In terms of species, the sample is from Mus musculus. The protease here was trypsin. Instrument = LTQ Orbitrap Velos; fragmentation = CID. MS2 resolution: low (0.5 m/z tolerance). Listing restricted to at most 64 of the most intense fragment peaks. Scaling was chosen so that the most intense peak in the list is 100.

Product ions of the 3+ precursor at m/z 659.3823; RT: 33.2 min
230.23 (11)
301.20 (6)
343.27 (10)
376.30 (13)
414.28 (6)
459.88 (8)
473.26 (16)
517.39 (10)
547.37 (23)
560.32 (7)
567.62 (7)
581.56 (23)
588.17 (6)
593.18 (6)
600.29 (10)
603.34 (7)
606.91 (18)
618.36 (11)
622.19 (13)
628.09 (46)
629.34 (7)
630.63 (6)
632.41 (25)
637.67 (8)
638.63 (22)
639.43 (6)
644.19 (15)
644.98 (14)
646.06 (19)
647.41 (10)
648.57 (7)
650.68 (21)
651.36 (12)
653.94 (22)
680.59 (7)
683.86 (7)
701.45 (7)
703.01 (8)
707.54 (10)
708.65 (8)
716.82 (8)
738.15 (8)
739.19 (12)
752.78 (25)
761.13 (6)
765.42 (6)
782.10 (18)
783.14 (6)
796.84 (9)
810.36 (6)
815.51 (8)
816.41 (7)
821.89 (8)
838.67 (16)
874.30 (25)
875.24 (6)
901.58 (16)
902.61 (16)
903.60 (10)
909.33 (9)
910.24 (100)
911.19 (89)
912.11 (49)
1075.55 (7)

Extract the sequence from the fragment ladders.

The neutral mass calculated from the precursor m/z 659.3823 and charge 3+ is 1975.125 Da.

y fragments, read from the C-terminus, starting with one water and one proton (19.018):
y1 376.30: +357.28 = K(+229.16)
y2 473.26: +96.96 = P
y3 701.45: +228.19 = C(+125.05)
y4 815.51: +114.06 = N
Subtract the last y ion from the whole peptide (MH+): 1160.62 = a gap of unknown composition

b ladder, read from the N-terminal end, beginning with a proton (1.007):
b1 301.20: +300.19 = A with the terminal +229.16
b2 414.28: +113.08 = L/I

Joining the ladders at b 414.28 and y 815.51: 747.35 = a gap of unknown composition

So far the sequence reads [TMT6plex]-AL<gap 747.35>NC[Nethylmaleimide]PK[TMT6plex], with masses in place of the unread parts. Each L may be isoleucine.

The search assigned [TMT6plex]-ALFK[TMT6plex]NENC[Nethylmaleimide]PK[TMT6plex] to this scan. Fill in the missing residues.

FK[TMT6plex]NE accounts for the 747.35 gap (calc. 747.412).
The peptide's calculated mass is 1975.117 Da.

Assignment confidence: 0.99
Labelled peaks: 301.20 b1; 376.30 y1; 414.28 b2; 459.88 b4++; 473.26 y2; 581.56 b6++; 629.34 b7-H2O++; 638.63 b7++; 701.45 y3; 752.78 b8++; 782.10 y8++; 815.51 y4; 838.67 y9++; 901.58 b4-NH3